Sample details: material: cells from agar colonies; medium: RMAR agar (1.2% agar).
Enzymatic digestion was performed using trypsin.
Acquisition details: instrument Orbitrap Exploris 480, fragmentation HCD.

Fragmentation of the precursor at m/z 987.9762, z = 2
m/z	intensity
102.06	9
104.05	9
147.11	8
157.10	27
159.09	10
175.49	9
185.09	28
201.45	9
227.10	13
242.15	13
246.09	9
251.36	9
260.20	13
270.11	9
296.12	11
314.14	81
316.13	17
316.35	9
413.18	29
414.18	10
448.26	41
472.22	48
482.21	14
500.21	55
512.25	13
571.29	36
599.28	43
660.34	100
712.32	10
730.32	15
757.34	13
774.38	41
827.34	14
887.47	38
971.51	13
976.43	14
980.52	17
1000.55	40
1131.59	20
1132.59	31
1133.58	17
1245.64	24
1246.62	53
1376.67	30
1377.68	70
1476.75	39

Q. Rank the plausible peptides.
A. SPEWVMNMILNPDGMLK (confident)

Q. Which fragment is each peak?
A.
* 660.34 = y6+
* 314.14 = b3+
* 500.21 = b4+
* 472.22 = a4+
* 599.28 = b5+
* 448.26 = y4+
* 774.38 = y7+
* 1000.55 = y9+
* 887.47 = y8+
* 571.29 = a5+
* 1376.67 = y12+
* 413.18 = internal-PEW
* 185.09 = b2+
* 157.10 = a2+
* 1245.64 = y11+
* 1131.59 = y10+
* 316.13 = internal-EW
* 730.32 = b6+
* 482.21 = b4-H2O+
* 827.34 = b7-NH3+
* 227.10 = internal-PE
* 260.20 = y2+
* 757.34 = y7-NH3+
* 296.12 = b3-H2O+
* 159.09 = W immonium
* 712.32 = b6-H2O+
* 104.05 = M immonium
* 246.09 = internal-MN
* 102.06 = E immonium
* 147.11 = y1+